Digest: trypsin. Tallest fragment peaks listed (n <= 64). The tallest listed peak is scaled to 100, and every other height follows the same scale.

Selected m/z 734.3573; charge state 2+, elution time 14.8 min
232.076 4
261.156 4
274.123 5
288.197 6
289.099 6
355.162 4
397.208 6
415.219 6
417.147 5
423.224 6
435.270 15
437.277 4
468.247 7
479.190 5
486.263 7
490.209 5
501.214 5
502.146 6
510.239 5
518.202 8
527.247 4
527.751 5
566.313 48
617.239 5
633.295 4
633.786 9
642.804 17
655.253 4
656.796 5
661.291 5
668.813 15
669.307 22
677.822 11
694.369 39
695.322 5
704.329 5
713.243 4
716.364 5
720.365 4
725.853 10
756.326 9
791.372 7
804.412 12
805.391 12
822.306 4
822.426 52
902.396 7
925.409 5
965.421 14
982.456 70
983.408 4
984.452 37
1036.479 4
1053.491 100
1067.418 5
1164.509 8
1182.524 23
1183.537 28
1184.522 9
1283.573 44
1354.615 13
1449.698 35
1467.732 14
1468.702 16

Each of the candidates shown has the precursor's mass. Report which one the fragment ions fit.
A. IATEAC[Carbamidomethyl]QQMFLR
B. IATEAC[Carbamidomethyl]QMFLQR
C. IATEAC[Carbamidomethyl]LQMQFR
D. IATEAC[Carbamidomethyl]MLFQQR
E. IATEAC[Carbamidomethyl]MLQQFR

A fits best.

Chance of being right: 99%
Annotation: y8 = 1053.491; y7 = 982.456; y6 = 822.426; y4 = 566.313; y10 = 1283.573; y5 = 694.369; y9 iso1 = 1183.537; y9 = 1182.524; y11-NH3^2 = 669.307; y11-H2O^2 = 668.813; y3 = 435.270; y7-NH3 = 965.421; y11 = 1354.615; y6-NH3 = 805.391; y11^2 = 677.822; parent-NH3^2 = 725.853; b7-H2O = 756.326; y10-NH3^2 = 633.786; y9-H2O = 1164.509; b5 = 486.263; b8 = 902.396; b5-H2O = 468.247; y2 = 288.197; b4-H2O = 397.208; b4 = 415.219; y8^2 iso1 = 527.751; y8^2 = 527.247; y10-H2O^2 = 633.295; FL internal = 261.156; y8-NH3 = 1036.479; AC[Carbamidomethyl] internal = 232.076